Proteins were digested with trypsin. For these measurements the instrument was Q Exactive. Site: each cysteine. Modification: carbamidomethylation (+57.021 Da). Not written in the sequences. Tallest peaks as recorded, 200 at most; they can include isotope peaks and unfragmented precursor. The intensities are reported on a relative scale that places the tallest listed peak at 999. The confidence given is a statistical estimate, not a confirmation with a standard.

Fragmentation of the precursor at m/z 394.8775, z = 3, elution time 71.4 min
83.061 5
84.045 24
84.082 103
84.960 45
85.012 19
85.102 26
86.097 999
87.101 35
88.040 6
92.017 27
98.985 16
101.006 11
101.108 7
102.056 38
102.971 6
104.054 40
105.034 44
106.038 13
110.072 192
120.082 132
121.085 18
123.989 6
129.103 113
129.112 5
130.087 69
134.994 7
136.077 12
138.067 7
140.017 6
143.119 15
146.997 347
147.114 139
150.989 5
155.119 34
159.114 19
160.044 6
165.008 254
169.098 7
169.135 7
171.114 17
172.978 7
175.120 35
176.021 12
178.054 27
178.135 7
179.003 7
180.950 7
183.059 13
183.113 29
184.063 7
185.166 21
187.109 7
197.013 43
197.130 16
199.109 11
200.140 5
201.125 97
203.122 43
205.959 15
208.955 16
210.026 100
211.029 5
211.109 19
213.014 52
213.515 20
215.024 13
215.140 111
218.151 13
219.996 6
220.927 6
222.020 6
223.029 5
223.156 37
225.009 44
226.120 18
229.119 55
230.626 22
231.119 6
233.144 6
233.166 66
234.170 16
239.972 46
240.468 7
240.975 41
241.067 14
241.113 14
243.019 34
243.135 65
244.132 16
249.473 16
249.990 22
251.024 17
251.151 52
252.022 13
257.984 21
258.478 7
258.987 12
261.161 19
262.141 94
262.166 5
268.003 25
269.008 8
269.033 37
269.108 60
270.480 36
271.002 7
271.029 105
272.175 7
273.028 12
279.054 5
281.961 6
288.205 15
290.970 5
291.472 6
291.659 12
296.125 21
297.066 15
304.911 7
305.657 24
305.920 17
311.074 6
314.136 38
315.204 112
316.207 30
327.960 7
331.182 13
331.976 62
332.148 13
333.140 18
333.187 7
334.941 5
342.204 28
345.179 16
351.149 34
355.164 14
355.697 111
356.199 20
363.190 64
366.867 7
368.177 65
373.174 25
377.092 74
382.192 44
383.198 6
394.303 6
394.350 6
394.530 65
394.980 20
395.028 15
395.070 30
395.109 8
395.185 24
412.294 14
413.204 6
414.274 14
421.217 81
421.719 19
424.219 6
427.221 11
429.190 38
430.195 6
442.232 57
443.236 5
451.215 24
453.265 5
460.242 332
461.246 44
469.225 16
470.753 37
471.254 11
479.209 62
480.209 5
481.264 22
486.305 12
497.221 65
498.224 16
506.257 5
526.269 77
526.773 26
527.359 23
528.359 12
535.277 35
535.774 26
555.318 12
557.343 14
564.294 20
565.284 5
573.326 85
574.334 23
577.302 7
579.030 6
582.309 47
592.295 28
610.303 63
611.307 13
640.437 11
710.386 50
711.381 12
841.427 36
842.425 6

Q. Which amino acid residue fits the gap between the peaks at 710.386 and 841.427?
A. A gap of 131.041 fits methionine (M), residue mass 131.040.

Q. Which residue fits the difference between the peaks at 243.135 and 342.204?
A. The gap comes to 99.069. The residue that fits is valine (V), residue mass 99.068.

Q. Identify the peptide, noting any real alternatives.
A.
1. IEVMHIPTDK (99%)

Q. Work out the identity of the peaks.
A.
imm L/I 86.097
y4 460.242
imm H 110.072
y1 147.114
y1-H2O 129.103
a2 215.140
y6^2 355.697
imm K-NH3 84.082
int(EV-CO) 201.125
y2 262.141
y5 573.326
y7^2 421.217
y9-H2O^2 526.269
y1-NH3 130.087
int(VMH) 368.177
b2 243.135
int(EVMH) 497.221
y3 363.190
b5 610.303
int(MH) 269.108
y4-H2O 442.232
int(EV) 229.119
int(HI) 251.151
y6 710.386
a5 582.309
int(MHI) 382.192
y4 13C 461.246
int(VM-CO) 203.122
imm M 104.054
imm E 102.056
int(PTD) 314.136
int(HI-CO) 223.156
y8^2 470.753
y7 841.427
imm L/I 13C 87.101
y9^2 535.277
b5-H2O 592.295
b3 342.204
y9^2 13C 535.774
y9-H2O^2 13C 526.773
imm E-H2O 84.045
b5^2 305.657
y5 13C 574.334
y4^2 230.626
int(VMHI) 481.264
int(PTD-H2O) 296.125
y6^2 13C 356.199
int(EV-H2O) 211.109
y7^2 13C 421.719
int(PT-CO) 171.114
int(EVMH) 13C 498.224
y3-H2O 345.179
y2-H2O 244.132
int(MH-CO) 241.113
b5 13C 611.307
y5-H2O 555.318
int(PT) 199.109
int(IPTD) 427.221
y8^2 13C 471.254
imm K 101.108
y7 13C 842.425
int(VM) 231.119
int(MHI) 13C 383.198
imm D 88.040
y4-H2O 13C 443.236

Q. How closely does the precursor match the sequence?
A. Theoretical m/z 394.8778; mass error -0.7 ppm.